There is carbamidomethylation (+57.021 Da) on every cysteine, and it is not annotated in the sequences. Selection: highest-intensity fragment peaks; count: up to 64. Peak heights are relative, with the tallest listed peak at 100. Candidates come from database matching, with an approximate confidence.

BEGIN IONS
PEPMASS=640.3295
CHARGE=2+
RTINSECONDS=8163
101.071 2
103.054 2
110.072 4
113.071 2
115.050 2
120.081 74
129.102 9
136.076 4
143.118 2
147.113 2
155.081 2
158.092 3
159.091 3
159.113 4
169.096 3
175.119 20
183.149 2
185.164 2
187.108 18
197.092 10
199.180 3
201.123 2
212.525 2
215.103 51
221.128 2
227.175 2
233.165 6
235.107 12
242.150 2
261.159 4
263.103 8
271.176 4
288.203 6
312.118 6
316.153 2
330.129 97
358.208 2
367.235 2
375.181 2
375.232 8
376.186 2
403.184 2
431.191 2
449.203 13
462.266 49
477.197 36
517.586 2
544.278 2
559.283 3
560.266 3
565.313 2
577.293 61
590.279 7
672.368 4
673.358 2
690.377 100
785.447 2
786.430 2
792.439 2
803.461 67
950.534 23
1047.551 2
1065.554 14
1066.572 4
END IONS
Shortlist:
- (+27.99)-SVDFLLDSSLR (prob. 80%)
- S(+27.99)VDFLLDSSLR (prob. 10%)
The fragments leave the site open.
Protein match: Mitochondrial fission process protein 1 (Mtfp1, Q9CRB8); Location: 144-154
Peaks accounted for (top candidate): imm(F) = 120.081, y1-NH3+ = 158.092, y1+ = 175.119, a2+ = 187.108, b2-H2O+ = 197.092, LL-CO internal = 199.180, SL internal = 201.123, b2+ = 215.103, LL internal = 227.175, FL-CO internal = 233.165, DF-CO internal = 235.107, FL internal = 261.159, DF internal = 263.103, y2-NH3+ = 271.176, y2+ = 288.203, b3-H2O+ = 312.118, b3+ = 330.129, y3-NH3+ = 358.208, y3+ = 375.232, DFL internal = 376.186, LDSS internal = 403.184, a4+ = 449.203, y4+ = 462.266, b4+ = 477.197, y5-H2O+ = 559.283, y5-NH3+ = 560.266, y5+ = 577.293, b5+ = 590.279, y6-H2O+ = 672.368, y6+ = 690.377, y7-H2O+ = 785.447, y7-NH3+ = 786.430, y7+ = 803.461, y8+ = 950.534, y9-H2O+ = 1047.551, y9+ = 1065.554

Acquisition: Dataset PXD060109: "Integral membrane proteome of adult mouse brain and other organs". Material from Mus musculus was analysed. Conditions of this sample: genotype: wild type; material: heart; extract: integral membrane fraction (carbonate-extracted); time: adult. Protein digestion was performed with trypsin.